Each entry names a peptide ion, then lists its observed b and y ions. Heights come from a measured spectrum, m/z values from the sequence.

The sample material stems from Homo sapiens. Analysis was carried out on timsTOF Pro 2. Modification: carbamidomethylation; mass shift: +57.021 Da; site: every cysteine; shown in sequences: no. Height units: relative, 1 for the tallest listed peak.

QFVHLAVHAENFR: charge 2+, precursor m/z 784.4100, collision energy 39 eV
{276.134, 0.17} = b2;
{436.230, 0.86} = y3;
{512.262, 0.51} = b4;
{625.346, 0.73} = b5;
{636.310, 0.19} = y5;
{696.383, 0.56} = b6;
{773.369, 0.68} = y6;
{795.451, 1.00} = b7;
{872.437, 0.59} = y7;
{943.474, 0.81} = y8;
{1056.558, 0.19} = y9

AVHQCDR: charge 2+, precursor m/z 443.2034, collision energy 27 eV
{290.146, 0.18} = y2;
{308.172, 0.22} = b3;
{436.230, 0.16} = b4;
{450.177, 0.39} = y3;
{578.235, 1.00} = y4;
{596.261, 0.15} = b5;
{711.288, 0.13} = b6;
{715.294, 0.63} = y5;
{814.362, 0.06} = y6

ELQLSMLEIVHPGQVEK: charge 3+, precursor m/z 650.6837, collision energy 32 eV
{371.193, 0.44} = b3;
{375.224, 0.69} = y3;
{397.711, 0.81} = y7^2;
{484.277, 1.00} = b4;
{503.788, 0.97} = y9^2;
{560.304, 0.61} = y5;
{568.309, 0.48} = y10^2;
{571.309, 0.41} = b5;
{624.851, 0.44} = y11^2;
{657.357, 0.75} = y6;
{690.371, 0.83} = y12^2;
{733.887, 0.83} = y13^2;
{790.429, 0.97} = y14^2;
{794.416, 0.69} = y7;
{854.459, 0.80} = y15^2;
{893.484, 0.16} = y8;
{1006.568, 0.34} = y9;
{1135.611, 0.50} = y10

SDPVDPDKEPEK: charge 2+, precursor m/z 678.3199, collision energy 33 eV
{276.155, 0.93} = y2;
{300.119, 0.45} = b3;
{373.208, 0.12} = y3;
{399.187, 0.28} = b4;
{502.251, 0.30} = y4;
{514.214, 0.13} = b5;
{611.267, 0.52} = b6;
{630.346, 0.29} = y5;
{726.294, 0.12} = b7;
{745.373, 0.24} = y6;
{842.425, 1.00} = y7;
{957.452, 0.31} = y8;
{1056.521, 0.29} = y9;
{1153.573, 0.13} = y10

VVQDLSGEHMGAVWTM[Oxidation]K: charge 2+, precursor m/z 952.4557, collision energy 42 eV
{395.196, 1.00} = y3;
{442.230, 0.56} = b4;
{555.314, 0.14} = b5;
{581.275, 0.43} = y4;
{642.346, 0.59} = b6;
{808.402, 0.43} = y7;
{828.410, 0.79} = b8;
{939.443, 0.59} = y8;
{1509.715, 0.33} = b14

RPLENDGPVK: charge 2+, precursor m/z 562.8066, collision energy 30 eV
{246.181, 0.36} = y2;
{343.234, 1.00} = y3;
{367.245, 0.71} = b3;
{400.255, 0.47} = y4;
{496.288, 0.15} = b4;
{515.282, 0.33} = y5;
{629.325, 0.80} = y6;
{725.358, 0.95} = b6;
{758.368, 0.36} = y7;
{782.379, 1.00} = b7;
{968.505, 0.61} = y9;
{978.500, 0.48} = b9

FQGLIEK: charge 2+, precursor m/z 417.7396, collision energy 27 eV
{276.134, 0.12} = b2;
{276.155, 0.36} = y2;
{333.156, 0.20} = b3;
{389.239, 0.24} = y3;
{446.240, 0.06} = b4;
{502.324, 0.13} = y4;
{559.324, 0.13} = b5;
{559.345, 1.00} = y5;
{687.404, 0.27} = y6